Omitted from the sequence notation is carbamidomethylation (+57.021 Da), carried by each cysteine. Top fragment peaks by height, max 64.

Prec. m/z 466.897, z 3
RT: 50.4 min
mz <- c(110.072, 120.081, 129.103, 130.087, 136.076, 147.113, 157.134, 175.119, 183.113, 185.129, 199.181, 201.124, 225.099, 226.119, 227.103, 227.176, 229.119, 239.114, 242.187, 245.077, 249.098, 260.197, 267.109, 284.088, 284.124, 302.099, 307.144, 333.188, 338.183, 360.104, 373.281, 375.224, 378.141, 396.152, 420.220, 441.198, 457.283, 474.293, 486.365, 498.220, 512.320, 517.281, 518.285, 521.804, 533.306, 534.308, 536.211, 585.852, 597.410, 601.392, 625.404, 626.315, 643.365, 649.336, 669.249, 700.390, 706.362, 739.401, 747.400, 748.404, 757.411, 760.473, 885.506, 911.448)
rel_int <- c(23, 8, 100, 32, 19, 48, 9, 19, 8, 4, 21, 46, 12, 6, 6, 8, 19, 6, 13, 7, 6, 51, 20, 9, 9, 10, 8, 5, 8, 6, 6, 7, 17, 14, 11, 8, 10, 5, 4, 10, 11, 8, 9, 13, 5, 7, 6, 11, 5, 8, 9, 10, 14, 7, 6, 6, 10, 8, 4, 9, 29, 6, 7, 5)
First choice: HEEASDEDLILK
How sure: secure, 99%
Calculated monoisotopic mass: 1397.6674 Da
Intensity explained: 43%
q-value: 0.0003
Organism: Mus musculus
Observed mass: 1397.669 Da
Residues whose order the peaks leave open: H1-E2, A4-D6
Assigned peaks: 147.113 y1, 260.197 y2, 373.281 y3, 486.365 y4, 601.392 y5, 267.109 b2, 396.152 b3, 669.249 b6, 129.103 y1-18, 130.087 y1-17, 242.187 y2-18, 249.098 b2-18, 378.141 b3-18, 536.211 b5-18, 239.114 a2, 360.104 DED internal, 110.072 imm(H)

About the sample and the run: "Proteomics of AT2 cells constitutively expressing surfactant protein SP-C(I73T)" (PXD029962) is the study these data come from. The biological material was derived from Mus musculus. Sample conditions: strain: C57BL/6J; material: isolated lung alveolar type 2 cells; genotype: Sftpc I73T knock-in (I73T/CreERT). Proteolysis: trypsin. Spectra from Q Exactive HF, fragmentation method HCD.